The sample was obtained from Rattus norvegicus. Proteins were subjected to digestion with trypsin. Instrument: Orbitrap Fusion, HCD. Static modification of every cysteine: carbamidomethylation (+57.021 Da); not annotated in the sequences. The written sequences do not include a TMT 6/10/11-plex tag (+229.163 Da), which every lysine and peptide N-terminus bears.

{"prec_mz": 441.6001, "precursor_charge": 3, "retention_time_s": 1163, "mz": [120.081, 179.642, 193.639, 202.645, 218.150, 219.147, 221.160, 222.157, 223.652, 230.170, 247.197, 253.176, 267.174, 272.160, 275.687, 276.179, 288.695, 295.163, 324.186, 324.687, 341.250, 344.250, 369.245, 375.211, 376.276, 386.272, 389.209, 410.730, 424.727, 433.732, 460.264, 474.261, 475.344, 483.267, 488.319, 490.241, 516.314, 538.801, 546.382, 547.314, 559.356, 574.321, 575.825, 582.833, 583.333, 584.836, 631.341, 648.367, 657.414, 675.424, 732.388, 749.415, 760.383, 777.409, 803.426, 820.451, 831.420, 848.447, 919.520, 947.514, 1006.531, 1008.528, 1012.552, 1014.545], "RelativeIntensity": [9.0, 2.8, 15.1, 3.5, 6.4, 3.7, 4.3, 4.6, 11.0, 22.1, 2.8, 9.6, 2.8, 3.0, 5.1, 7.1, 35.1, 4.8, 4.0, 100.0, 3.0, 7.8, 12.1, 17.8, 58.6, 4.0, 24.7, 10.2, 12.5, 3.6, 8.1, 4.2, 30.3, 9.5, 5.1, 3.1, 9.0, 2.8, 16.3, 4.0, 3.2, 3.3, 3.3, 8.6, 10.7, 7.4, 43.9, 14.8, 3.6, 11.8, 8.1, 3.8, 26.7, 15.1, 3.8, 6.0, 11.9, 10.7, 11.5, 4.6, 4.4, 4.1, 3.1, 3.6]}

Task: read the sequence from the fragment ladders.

The precursor m/z of 441.6001 at charge 3+ translates to a neutral mass of 1321.778 Da.

Here is the y series, read from the C-terminus and starting from water plus a proton (19.018):
y1 376.276: +357.258 = K(+229.16)
y2 475.344: +99.068 = V
y3 546.382: +71.038 = A
y4 675.424: +129.042 = E
From the final y ion to the full peptide (MH+): 647.36 = a stretch that the mass alone does not identify

b-ion ladder, read starting at the N-terminus, from a single proton (1.007):
b1 386.272: +385.265 = R with the terminal +229.16
b3 648.367: +262.095 = a gap (could be D + F, or M + M, in either order)
b4 777.409: +129.042 = E
b5 848.447: +71.038 = A
b6 947.514: +99.067 = V
From the last b ion to the whole peptide (MH+ - H2O): 357.26 = K(+229.16)

Reading, N- to C-terminus: R[262.095]EAVK (unresolved stretches are given as masses).

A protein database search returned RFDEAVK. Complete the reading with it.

262.095 Da is FD, whose residues add up to 262.095.
Total: 1321.776 Da calculated, 1321.778 Da from the precursor.

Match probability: 99%
Ions assigned: 120.08 imm F; 193.64 b1(2+); 230.17 tag ion; 267.17 b2(2+); 324.69 b3(2+); 376.28 y1; 386.27 b1; 389.21 b4(2+); 424.73 b5(2+); 474.26 b6(2+); 475.34 y2; 516.31 b2-17; 546.38 y3; 631.34 b3-17; 648.37 b3; 657.41 y4-18; 675.42 y4; 749.42 a4; 760.38 b4-17; 777.41 b4; 820.45 a5; 831.42 b5-17; 848.45 b5; 919.52 a6; 947.51 b6